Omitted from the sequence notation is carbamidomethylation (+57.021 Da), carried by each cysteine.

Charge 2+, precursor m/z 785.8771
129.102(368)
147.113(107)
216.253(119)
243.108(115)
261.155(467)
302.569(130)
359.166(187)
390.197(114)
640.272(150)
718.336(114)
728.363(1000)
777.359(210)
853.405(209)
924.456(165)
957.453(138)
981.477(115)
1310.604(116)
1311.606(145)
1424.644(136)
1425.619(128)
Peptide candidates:
1. DSRPASPAAAGAEENK - secure
PTMs: none; Intensity explained: 85%; Backbone bonds with an ion: 9 of 15; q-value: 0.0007; Order taken from the database: S2-R3, P4-S6, P7-A9, A12-E13
Labelled peaks:
147.113  y1 +K
261.155  y2 +N
390.197  y3 +E
718.336  y7
957.453  y10 +PAA
728.363  y15++
359.166  b3 +DSR
853.405  b9
924.456  b10 +A
981.477  b11 +G
1310.604  b14 +AEE
1424.644  b15 +N
129.102  y1-H2O
777.359  parent-NH3++
1311.606  b14 isotope

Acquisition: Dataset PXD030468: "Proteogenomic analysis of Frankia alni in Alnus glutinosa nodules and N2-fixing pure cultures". Organism of origin: Frankia alni. Pellets lysed in LDS buffer with bead-beating, short SDS-PAGE, single-band in-gel reduction, iodoacetamide alkylation and trypsin digestion. NanoLC C18 60 min gradient on a Q Exactive HF, Top20 data-dependent acquisition, spectral counting. Sample conditions: strain: ACN14a. Digestion: trypsin. MS instrument: Q Exactive HF.